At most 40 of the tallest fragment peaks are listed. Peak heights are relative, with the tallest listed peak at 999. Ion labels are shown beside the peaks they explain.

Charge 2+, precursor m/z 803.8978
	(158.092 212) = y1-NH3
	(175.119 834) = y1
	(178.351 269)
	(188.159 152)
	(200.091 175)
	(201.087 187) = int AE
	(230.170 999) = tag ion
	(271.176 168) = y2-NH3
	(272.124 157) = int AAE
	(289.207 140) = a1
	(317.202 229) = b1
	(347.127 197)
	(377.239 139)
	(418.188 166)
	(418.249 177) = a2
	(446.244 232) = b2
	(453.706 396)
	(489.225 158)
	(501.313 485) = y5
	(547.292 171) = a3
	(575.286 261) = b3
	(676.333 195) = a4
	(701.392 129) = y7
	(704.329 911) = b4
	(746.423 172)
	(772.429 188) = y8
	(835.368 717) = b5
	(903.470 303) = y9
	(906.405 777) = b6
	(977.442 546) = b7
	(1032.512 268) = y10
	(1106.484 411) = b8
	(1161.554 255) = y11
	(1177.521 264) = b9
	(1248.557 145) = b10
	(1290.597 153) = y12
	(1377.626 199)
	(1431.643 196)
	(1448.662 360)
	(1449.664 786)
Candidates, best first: {"(+229.16)-SEEEMAAEAAALR": "near certain, 99%"}
Chemical formula: C63[13C]4H112N17[15N]O25S | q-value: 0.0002 | Protein's organism: Homo sapiens

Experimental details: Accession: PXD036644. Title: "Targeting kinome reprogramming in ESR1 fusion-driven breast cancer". Species in the dataset: Homo sapiens and Mus musculus. The sample: material: patient-derived xenograft tumor; clinical group: ER-positive breast cancer; fraction: 04. Digestion was done with trypsin. Mass spectrometer LTQ Orbitrap, fragmentation HCD.